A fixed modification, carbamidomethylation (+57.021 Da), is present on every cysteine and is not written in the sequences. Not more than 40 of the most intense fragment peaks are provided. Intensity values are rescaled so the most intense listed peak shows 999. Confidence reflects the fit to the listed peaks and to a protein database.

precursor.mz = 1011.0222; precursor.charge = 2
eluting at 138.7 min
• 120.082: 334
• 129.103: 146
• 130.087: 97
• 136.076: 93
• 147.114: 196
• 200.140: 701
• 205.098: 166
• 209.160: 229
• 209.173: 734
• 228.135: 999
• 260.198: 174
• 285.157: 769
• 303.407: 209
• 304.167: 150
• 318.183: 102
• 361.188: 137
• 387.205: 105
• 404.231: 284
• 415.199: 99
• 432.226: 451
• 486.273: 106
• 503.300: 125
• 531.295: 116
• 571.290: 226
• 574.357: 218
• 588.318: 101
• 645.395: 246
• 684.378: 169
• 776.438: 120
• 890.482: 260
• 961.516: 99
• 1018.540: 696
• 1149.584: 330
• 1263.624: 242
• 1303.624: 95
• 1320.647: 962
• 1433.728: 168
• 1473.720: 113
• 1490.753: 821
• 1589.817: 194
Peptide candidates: {"NIGFVGLGNMGANMASNLIK": 0.99}
Mods: none
Share of listed intensity explained: 87%
Stretches of unproven order: N1-I2, S16-L18
Assigned peaks:
- b2, 228.135
- y13, 1320.647
- y15, 1490.753
- b3, 285.157
- a2, 200.140
- y10, 1018.540
- b4, 432.226
- F immonium, 120.082
- y11, 1149.584
- a4, 404.231
- y8, 890.482
- y6, 645.395
- y12, 1263.624
- b6-17, 571.290
- y5, 574.357
- y1, 147.114
- y16, 1589.817
- y2, 260.198
- b7-17, 684.378
- y14, 1433.728
- internal-GF, 205.098
- internal-GFV, 304.167
- y1-18, 129.103
- internal-GFVG, 361.188
- a5, 503.300
- y7, 776.438
- b5, 531.295
- y15-17, 1473.720
- internal-IGF, 318.183
- b6, 588.318
- b4-17, 415.199
- y9, 961.516
- y1-17, 130.087
- y13-17, 1303.624

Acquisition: In terms of species, the sample is from Drosophila melanogaster. Digestion was done with trypsin. MS/MS fragmentation: HCD.